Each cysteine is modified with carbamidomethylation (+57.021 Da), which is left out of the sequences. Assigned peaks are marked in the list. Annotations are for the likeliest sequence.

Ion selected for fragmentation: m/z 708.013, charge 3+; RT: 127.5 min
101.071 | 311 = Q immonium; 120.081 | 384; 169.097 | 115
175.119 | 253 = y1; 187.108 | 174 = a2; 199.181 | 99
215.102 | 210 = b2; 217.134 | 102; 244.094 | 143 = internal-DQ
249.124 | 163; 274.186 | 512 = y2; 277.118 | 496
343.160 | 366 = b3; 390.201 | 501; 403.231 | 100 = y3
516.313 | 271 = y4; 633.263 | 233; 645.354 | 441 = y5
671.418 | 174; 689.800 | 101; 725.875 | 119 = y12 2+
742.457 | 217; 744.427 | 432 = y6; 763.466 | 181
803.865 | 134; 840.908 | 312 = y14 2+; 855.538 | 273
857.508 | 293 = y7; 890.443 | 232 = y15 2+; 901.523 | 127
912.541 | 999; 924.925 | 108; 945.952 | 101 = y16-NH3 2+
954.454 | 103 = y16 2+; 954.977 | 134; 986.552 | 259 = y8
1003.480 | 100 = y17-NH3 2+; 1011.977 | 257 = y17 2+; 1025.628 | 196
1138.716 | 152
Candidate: VDQVDDAELLELVELEVR, carrying a calcium ion in place of two protons (+37.947 Da) at an undetermined site
Probability correct: 90%
Precursor neutral mass: 2121.017 Da

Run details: Digestion: trypsin. Mass spectrometer: Orbitrap Exploris 480. Fragmentation method: HCD.